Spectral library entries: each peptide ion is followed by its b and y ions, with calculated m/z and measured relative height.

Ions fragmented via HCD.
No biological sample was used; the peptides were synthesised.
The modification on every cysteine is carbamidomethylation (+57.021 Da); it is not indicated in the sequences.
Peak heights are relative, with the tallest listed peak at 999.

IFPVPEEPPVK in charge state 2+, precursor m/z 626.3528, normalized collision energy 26
261.160	230	b2
358.213	80	b3
398.216	649	y7++
440.287	120	y4
447.750	20	y8++
457.281	40	b4
496.277	490	y9++
569.329	30	y5
569.811	120	y10++
698.372	10	y6
795.425	999	y7
894.493	40	y8
991.546	430	y9

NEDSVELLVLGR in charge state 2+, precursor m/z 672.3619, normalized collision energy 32
175.119	100	y1
232.140	220	y2
244.093	490	b2
345.224	260	y3
359.120	160	b3
444.293	390	y4
446.152	140	b4
545.220	40	b5
557.377	390	y5
615.340	50	y11++
670.461	529	y6
674.263	40	b6
787.347	60	b7
799.504	999	y7
898.572	420	y8
985.604	539	y9
1100.631	969	y10

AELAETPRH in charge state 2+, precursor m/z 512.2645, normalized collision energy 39
156.077	709	y1
201.087	999	b2
255.643	20	y4++
312.178	30	y2
314.171	200	b3
355.683	20	y6++
385.208	20	b4
409.231	270	y3
510.278	320	y4
639.321	410	y5
710.358	589	y6
823.442	250	y7

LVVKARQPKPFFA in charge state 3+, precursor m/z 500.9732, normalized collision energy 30
213.160	270	b2
237.123	120	y2
312.228	10	b3
334.234	20	b6++
398.264	30	b7++
481.245	100	y4
510.837	40	b9++
531.298	70	y9++
595.346	270	y10++
632.898	120	b11++
644.880	999	y11++
694.414	220	y12++
706.432	50	b12++
1061.589	30	y9

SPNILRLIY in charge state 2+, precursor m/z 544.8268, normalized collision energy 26
182.081	599	y1
185.092	280	b2
295.165	190	y2
299.135	190	b3
341.206	140	b6++
397.748	779	b7++
408.249	30	y3
412.219	380	b4
452.784	50	y7++
454.290	799	b8++
501.311	779	y8++
525.303	70	b5
564.350	270	y4
677.434	999	y5
681.404	140	b6
790.519	290	y6
794.488	639	b7
904.561	480	y7
907.572	430	b8
1001.614	10	y8

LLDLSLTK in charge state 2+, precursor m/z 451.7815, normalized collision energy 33
147.113	150	y1
227.175	140	b2
248.160	300	y2
342.202	80	b3
361.245	140	y3
448.277	190	y4
561.361	250	y5
676.388	999	y6
789.472	430	y7

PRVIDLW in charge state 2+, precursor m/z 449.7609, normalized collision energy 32
205.097	260	y1
254.161	60	b2
291.174	80	b5++
318.181	30	y2
353.230	30	b3
466.314	50	b4
581.341	999	b5
694.425	270	b6

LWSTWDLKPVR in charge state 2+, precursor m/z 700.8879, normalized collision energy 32
175.119	90	y1
300.171	350	b2
364.227	20	y6++
371.240	330	y3
387.203	60	b3
457.266	80	y7++
488.250	20	b4
499.335	140	y4
507.790	100	y8++
551.306	310	y9++
612.419	290	y5
644.346	250	y10++
727.446	310	y6
789.357	20	b6
913.525	330	y7
1014.573	250	y8
1101.605	999	y9
1287.684	50	y10